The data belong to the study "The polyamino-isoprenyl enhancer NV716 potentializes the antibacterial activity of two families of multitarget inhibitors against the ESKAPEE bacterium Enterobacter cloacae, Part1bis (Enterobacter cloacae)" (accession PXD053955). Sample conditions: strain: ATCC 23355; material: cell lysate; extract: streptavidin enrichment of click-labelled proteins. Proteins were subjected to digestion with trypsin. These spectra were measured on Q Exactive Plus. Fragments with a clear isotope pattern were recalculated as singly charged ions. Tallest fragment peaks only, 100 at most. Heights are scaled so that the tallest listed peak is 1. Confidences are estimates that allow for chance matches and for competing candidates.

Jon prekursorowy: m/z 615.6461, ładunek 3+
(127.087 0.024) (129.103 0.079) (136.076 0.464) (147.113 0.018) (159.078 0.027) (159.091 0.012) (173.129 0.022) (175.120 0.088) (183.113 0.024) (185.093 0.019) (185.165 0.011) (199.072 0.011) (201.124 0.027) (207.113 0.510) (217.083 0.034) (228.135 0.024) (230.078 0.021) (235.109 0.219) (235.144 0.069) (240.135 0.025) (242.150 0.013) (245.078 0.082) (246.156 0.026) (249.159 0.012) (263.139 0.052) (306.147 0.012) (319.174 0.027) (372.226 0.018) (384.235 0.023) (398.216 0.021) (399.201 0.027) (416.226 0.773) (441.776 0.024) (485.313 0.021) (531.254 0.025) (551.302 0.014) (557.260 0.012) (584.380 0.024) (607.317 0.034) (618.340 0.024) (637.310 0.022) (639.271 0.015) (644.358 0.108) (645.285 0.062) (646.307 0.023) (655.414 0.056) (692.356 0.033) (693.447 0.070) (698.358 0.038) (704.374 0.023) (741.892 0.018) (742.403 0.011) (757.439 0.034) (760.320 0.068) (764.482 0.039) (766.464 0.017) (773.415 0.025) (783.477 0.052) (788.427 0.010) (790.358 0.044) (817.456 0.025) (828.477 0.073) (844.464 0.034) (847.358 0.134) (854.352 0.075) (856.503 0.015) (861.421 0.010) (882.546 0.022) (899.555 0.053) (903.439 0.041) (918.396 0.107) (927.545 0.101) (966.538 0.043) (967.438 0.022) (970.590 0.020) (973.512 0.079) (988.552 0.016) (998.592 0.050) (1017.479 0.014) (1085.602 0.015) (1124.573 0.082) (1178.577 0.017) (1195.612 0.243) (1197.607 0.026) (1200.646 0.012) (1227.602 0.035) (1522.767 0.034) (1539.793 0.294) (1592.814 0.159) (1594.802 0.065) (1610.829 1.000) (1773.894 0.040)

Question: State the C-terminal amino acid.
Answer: Arginine (R)

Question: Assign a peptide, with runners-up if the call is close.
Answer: AYAGVRPLVASDNDPSGR
Confidence: secure

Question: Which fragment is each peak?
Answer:
136.076: immonium Y
159.078: AS internal
175.120: y1
185.093: PS internal
207.113: a2
228.135: AGV internal
230.078: DN internal
235.109: b2
306.147: b3
319.174: y3
384.235: AGVR internal
398.216: y4-18
399.201: y4-17
416.226: y4
531.254: y5
557.260: y11-17^2+
618.340: b6
692.356: y13^2+
698.358: b7-17
741.892: y14^2+
742.403: y14^2+ 13C
760.320: y7
828.477: b8
847.358: y8
899.555: a9
918.396: y9
927.545: b9
970.590: a10
998.592: b10
1200.646: b12
1227.602: y12
1522.767: y15-17
1539.793: y15
1592.814: y16-18
1610.829: y16
1773.894: y17

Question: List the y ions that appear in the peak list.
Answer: y1, y3, y4, y5, y7, y8, y9, y12, y13, y14, y15, y16 and y17.